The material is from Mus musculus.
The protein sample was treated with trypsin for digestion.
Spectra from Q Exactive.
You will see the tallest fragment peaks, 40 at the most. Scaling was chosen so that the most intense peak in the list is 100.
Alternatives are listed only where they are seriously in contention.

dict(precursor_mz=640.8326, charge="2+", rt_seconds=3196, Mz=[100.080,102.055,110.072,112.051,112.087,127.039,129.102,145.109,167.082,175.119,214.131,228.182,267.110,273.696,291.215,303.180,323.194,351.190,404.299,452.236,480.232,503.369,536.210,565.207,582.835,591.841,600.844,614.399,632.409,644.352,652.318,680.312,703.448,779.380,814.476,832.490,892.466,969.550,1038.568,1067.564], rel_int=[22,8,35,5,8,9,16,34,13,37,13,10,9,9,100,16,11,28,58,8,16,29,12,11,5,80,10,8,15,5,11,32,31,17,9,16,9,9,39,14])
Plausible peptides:
#1 (itraq4)-S(ph)HEAEVLK(itraq4), probability 0.90
Mods: an iTRAQ 4-plex tag on the N-terminus, phosphorylation on S1 and an iTRAQ 4-plex tag on K8
Molecular formula: C47[13C]6H90N13[15N]2O19P
Monoisotopic mass: 1279.6417 Da
Bond coverage: 7 of 7
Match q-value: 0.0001
Species: Mus musculus
Stretches of unproven order: none
Peak identities: E immonium 102.055 | H immonium 110.072 | intact tag 145.109 | int HE 267.110 | y1 291.215 | b2-98 351.190 | y2 404.299 | b3-98 480.232 | y3 503.369 | precursor-98(2+) 591.841 | y4-18 614.399 | y4 632.409 | b5-98 680.312 | y5 703.448 | b6-98 779.380 | y6-18 814.476 | y6 832.490 | b7-98 892.466 | y7 969.550